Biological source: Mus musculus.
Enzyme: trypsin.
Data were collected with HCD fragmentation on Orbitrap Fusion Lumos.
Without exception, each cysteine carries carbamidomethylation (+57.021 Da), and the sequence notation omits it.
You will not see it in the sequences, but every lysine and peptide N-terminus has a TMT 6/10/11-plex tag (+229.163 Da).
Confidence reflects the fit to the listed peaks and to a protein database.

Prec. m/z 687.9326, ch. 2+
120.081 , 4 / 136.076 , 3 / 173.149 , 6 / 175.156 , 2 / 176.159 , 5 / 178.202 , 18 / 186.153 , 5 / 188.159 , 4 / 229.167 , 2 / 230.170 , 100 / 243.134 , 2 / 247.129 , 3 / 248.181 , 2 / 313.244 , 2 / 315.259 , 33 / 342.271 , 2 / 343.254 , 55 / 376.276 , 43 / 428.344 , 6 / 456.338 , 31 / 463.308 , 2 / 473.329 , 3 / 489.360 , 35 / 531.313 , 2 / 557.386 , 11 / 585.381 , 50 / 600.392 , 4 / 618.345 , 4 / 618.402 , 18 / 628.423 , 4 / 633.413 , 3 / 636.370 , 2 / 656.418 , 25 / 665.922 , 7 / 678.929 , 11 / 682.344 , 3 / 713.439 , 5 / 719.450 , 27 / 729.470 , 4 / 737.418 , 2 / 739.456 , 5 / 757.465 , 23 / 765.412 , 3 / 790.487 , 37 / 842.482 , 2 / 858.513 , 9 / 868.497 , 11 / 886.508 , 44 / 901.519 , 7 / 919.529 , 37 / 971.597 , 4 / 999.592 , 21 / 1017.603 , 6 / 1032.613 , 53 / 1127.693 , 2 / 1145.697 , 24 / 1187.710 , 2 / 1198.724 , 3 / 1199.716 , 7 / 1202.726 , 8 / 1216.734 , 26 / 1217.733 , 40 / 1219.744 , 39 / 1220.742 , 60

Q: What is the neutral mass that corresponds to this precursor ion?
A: By the relation M = (m/z − 1.00728) × 2, M is 1373.851 Da.

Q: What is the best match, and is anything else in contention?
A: LLEATELK
Confidence: very high

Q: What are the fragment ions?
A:
376.276  y1
489.360  y2
618.402  y3
719.450  y4
790.487  y5
919.529  y6
1032.613  y7
343.254  b1
456.338  b2
585.381  b3
656.418  b4
757.465  b5
886.508  b6
999.592  b7
600.392  y3-H2O
901.519  y6-H2O
739.456  b5-H2O
868.497  b6-H2O
315.259  a1
428.344  a2
557.386  a3
628.423  a4
729.470  a5
858.513  a6
971.597  a7
678.929  precursor-H2O²⁺
243.134  int LE
230.170  intact tag

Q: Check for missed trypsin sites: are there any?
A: Zero missed sites.